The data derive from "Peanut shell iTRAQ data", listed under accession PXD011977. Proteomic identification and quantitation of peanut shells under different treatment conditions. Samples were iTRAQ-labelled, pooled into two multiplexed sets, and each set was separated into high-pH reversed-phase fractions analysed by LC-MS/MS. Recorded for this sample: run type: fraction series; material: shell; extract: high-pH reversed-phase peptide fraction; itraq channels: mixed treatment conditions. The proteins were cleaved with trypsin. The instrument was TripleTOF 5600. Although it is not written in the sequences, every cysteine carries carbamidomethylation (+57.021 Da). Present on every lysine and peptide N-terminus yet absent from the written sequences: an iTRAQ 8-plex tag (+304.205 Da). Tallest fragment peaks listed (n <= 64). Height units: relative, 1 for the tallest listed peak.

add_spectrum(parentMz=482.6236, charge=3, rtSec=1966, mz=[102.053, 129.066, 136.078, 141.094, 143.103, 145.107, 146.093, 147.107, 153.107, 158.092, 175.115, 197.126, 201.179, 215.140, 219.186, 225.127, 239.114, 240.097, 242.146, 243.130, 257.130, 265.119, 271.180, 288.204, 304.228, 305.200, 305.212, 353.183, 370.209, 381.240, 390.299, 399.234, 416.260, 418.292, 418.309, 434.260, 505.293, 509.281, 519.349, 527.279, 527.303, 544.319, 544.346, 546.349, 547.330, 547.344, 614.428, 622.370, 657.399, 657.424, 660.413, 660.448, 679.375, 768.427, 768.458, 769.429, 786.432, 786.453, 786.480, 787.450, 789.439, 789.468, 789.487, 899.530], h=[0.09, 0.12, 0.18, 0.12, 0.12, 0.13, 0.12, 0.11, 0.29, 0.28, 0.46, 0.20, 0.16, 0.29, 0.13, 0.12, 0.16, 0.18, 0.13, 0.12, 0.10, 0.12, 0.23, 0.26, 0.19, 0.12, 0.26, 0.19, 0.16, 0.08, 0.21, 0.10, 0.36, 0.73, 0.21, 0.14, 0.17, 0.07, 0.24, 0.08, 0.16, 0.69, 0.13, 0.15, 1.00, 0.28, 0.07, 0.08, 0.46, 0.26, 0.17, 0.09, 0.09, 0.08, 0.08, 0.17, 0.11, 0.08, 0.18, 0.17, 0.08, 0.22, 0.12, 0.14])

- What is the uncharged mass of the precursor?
  It comes to 1444.849 Da, via (m/z − 1.00728) × 3.

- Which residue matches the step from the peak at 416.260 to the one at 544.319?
  Spacing 128.059 -> glutamine (Q), residue mass 128.059.

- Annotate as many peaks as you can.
  158.09 y1-NH3+, 271.18 y2-NH3+, 288.20 y2+, 305.21 whole tag, 370.21 internal-IQQ, 390.30 a1+, 399.23 y3-NH3+, 416.26 y3+, 418.29 b1+, 519.35 a2+, 527.30 y4-NH3+, 544.32 y4+, 547.34 b2+, 657.40 y5+, 660.41 b3+, 768.43 y6-H2O+, 769.43 y6-NH3+, 786.45 y6+, 789.47 b4+, 899.53 y7+

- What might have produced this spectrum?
  LELEIQQLR
Assignment confidence: 0.99

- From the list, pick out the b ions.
  b1, b2, b3 and b4.